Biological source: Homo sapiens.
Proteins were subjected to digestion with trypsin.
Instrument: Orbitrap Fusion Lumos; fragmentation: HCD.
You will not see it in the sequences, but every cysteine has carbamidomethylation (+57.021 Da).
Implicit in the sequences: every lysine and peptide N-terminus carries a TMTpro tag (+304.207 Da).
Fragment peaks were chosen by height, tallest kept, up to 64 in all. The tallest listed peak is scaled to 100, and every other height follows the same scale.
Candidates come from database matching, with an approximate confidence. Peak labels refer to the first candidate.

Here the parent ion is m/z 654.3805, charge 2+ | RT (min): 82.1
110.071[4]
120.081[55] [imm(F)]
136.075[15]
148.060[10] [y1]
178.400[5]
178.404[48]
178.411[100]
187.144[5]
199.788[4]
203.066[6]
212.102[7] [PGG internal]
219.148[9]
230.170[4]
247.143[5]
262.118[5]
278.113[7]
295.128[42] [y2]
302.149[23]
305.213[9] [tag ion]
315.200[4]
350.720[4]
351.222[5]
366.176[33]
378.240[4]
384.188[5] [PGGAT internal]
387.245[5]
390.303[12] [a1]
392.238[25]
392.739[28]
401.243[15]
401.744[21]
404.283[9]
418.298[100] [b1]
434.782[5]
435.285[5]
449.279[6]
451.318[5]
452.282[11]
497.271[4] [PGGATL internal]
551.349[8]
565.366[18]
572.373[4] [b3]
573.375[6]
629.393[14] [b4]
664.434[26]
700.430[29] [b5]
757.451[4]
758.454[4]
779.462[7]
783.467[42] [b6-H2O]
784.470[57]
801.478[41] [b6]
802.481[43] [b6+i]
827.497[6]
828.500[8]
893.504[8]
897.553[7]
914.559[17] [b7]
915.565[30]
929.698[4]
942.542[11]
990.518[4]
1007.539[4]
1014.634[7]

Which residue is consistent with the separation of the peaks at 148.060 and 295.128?
They sit 147.068 apart, and that matches phenylalanine (F) (residue mass 147.068).

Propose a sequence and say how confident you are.
* IPGGATLVFE (almost certain)